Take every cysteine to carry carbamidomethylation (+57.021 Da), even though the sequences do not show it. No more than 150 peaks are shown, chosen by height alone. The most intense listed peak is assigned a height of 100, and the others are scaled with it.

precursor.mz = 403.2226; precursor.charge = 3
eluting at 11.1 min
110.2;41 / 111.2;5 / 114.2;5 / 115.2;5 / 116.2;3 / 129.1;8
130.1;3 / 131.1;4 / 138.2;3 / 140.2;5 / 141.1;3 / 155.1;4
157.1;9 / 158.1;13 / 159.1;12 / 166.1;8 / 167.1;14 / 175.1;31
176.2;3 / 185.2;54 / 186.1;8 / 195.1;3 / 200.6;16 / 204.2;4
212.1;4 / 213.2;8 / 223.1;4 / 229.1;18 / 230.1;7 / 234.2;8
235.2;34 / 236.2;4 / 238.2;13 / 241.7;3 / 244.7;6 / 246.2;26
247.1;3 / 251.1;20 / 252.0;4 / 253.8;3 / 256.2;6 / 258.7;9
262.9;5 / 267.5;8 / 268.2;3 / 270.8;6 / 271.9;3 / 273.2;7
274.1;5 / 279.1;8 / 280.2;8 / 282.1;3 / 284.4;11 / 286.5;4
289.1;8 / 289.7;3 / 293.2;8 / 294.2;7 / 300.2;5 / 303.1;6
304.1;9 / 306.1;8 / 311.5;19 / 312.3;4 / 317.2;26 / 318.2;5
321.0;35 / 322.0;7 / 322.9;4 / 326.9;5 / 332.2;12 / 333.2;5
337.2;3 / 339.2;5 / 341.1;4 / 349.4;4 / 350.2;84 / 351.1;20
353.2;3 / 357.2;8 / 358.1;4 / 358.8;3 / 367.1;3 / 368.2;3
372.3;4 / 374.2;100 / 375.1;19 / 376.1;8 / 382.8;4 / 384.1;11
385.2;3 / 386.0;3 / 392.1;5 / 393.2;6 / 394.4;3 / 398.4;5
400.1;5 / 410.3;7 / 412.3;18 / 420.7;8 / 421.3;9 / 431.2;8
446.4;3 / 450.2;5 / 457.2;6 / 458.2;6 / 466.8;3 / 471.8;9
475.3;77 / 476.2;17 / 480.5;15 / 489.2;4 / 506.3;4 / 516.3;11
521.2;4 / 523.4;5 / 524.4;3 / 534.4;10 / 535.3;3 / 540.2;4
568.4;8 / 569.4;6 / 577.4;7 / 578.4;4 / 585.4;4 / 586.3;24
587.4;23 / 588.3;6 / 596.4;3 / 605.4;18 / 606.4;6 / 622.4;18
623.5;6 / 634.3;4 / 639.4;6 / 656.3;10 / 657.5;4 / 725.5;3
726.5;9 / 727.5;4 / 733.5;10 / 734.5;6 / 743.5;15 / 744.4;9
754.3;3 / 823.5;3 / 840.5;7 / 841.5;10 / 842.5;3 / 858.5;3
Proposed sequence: VIHPSAQTGAAR (99%)
Error: -0.8 ppm
Explained intensity: 43%
Bonds covered: 9 of 11
Observed mass: 1206.646 Da
Order not fixed by the main ion series: V1-I2, P4-S5
Ions assigned: 175.1 = y(1)+, 246.2 = y(2)+, 317.2 = y(3)+, 374.2 = y(4)+, 475.3 = y(5)+, 238.2 = y(5)++, 858.5 = y(9)+, 213.2 = b(2)+, 350.2 = b(3)+, 534.4 = b(5)+, 605.4 = b(6)+, 733.5 = b(7)+, 157.1 = y(1)-H2O+, 357.2 = y(4)-NH3+, 586.3 = y(6)-NH3+, 332.2 = b(3)-H2O+, 516.3 = b(5)-H2O+, 185.2 = a(2)+, 110.2 = H immonium, 351.1 = b(3)+ M+1, 375.1 = y(4)+ M+1, 476.2 = y(5)+ M+1, 535.3 = b(5)+ M+1, 606.4 = b(6)+ M+1, 734.5 = b(7)+ M+1

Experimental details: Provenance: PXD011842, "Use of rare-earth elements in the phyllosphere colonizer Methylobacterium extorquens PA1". The sample derives from Methylorubrum extorquens PA1. enzyme=trypsin. Acquisition: HCD on Orbitrap Fusion. Fragments were measured at unit resolution, so match them within 0.5 m/z.